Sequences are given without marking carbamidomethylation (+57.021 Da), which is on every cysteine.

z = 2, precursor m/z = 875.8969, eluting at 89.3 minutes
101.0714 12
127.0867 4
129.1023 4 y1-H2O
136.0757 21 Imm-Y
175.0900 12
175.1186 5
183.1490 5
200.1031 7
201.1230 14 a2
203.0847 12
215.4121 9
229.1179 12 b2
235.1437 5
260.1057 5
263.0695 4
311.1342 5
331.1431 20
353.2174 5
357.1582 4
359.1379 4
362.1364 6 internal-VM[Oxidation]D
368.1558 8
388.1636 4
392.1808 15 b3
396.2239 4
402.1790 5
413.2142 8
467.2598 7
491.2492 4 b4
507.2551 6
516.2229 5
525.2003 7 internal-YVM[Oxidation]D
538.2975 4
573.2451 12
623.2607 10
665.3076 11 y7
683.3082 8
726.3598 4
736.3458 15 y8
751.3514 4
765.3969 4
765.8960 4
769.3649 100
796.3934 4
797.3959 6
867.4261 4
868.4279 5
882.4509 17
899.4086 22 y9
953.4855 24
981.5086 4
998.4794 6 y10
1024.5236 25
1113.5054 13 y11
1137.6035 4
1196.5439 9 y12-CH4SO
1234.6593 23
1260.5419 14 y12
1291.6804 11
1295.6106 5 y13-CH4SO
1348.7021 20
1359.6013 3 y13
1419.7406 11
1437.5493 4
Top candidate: DIYVM[Oxidation]DVYAGSSEASK
How sure: secure
PTMs: oxidation on M5 | Chemical formula: C75H115N17O29S | Precursor mass error: +1.4 ppm | Explained intensity: 28% | Backbone bonds with an ion: 8 of 15 | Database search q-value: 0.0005

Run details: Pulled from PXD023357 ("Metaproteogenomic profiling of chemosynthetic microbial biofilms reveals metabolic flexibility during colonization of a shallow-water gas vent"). Sample conditions: organism: microbial mat metagenome (Epsilon- and Gammaproteobacteria); material: filamentous microbial biofilm; setting: shallow-water marine gas vent, about 3 m depth; extract: total protein, Laemmli buffer and urea, in-gel trypsin digest; method: label-free nanoLC-MS/MS, C18, Q Exactive HF, data-dependent acquisition. For digestion, trypsin was used.